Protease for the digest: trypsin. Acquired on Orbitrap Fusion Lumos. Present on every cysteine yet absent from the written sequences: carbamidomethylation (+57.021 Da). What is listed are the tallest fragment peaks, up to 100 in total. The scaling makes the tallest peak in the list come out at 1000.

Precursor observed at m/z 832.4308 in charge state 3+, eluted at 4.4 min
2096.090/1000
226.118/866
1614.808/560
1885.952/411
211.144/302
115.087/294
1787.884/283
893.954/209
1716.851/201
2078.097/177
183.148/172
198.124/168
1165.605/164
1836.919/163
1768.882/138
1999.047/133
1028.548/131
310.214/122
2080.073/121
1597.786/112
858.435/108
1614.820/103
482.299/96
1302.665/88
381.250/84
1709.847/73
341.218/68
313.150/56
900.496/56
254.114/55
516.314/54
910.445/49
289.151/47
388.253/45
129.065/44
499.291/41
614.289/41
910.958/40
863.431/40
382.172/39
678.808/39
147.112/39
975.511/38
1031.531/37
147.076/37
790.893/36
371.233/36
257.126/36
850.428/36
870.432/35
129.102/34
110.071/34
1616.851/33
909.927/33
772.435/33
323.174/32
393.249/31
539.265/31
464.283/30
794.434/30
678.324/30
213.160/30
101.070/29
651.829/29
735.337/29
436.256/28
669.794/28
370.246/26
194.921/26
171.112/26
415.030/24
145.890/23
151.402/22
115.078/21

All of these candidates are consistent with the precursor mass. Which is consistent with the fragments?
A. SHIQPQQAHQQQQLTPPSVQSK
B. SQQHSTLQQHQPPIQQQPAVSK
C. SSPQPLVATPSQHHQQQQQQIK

C, which is SSPQPLVATPSQHHQQQQQQIK. A count of matched b and y ions gives 1 for A, 2 for B and 15 for C.

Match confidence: 99%
Fragment annotation: 101.07 is immonium Q; 110.07 is immonium H; 129.10 is y1-H2O; 147.08 is a2; 147.11 is y1; 171.11 is internal VA; 183.15 is internal PL-CO; 198.12 is internal PQ-CO; 211.14 is internal PL; 213.16 is internal LV; 226.12 is internal PQ; 254.11 is b3-H2O; 257.13 is internal QQ; 310.21 is internal PLV; 313.15 is internal SPQ; 370.25 is y3-H2O; 371.23 is y3-NH3; 381.25 is internal PLVA; 382.17 is b4-H2O; 388.25 is y3; 436.26 is internal PQPL; 482.30 is internal PLVAT; 499.29 is y4-NH3; 516.31 is y4; 651.83 is y10(2+); 772.44 is y6; 858.44 is y14(2+); 893.95 is y15(2+); 900.50 is y7; 1028.55 is y8; 1165.61 is y9; 1302.67 is y10; 1597.79 is y13-NH3; 1614.81 is y13; 1768.88 is y15-H2O; 1885.95 is y16; 1999.05 is y17; 2078.10 is y18-H2O; 2096.09 is y18